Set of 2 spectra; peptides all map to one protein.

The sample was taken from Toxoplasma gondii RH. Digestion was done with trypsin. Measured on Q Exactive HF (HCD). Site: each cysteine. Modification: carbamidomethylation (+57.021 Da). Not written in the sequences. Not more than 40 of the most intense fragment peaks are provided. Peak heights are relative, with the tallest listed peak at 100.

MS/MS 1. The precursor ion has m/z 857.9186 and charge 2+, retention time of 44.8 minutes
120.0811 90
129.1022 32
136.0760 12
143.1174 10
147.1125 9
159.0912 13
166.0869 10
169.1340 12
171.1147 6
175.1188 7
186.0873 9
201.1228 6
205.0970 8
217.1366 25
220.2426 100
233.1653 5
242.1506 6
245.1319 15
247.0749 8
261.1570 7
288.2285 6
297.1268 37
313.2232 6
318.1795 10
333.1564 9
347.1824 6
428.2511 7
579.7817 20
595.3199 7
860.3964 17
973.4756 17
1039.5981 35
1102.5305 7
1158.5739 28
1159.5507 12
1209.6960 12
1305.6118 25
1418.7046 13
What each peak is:
120.0811 → immonium F
143.1174 → internal GL-CO
166.0869 → y1
171.1147 → internal GL
186.0873 → internal QG
205.0970 → internal GF
217.1366 → internal LM-CO
242.1506 → internal LQ
245.1319 → internal LM
297.1268 → y2
313.2232 → b3
318.1795 → internal GFL
333.1564 → internal QGF
428.2511 → b4
579.7817 → b11(2+)
860.3964 → b8
973.4756 → b9
1158.5739 → b11
1305.6118 → b12
1418.7046 → b13
Call: KLADNCTGLQGFLMF
P(correct): 99%

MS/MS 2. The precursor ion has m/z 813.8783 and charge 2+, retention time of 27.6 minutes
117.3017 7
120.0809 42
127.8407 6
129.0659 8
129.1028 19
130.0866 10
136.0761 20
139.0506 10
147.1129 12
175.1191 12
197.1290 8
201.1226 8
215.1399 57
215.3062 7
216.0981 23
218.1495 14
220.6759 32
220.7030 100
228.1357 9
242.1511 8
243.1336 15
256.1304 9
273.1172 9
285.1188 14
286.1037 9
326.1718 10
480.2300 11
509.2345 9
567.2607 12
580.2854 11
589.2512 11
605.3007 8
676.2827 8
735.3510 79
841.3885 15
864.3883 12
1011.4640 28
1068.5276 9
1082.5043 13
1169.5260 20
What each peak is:
120.0809 → immonium F
129.1028 → y1-H2O
130.0866 → y1-NH3
147.1129 → y1
201.1226 → y2-NH3
215.1399 → a2
216.0981 → internal TN
218.1495 → y2
243.1336 → b2
256.1304 → internal PAS
273.1172 → internal NSA
326.1718 → b3-H2O
480.2300 → y4
567.2607 → y5
735.3510 → y7
864.3883 → y8
1011.4640 → y9
1082.5043 → y10
1169.5260 → y11
Call: EITNSAFEPASMMAK
P(correct): 99%

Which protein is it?
Tubulin alpha chain (P10873).

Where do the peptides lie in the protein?
KLADNCTGLQGFLMF (124-138), EITNSAFEPASMMAK (290-304).

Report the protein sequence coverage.
30 of the 453 residues, or 7%.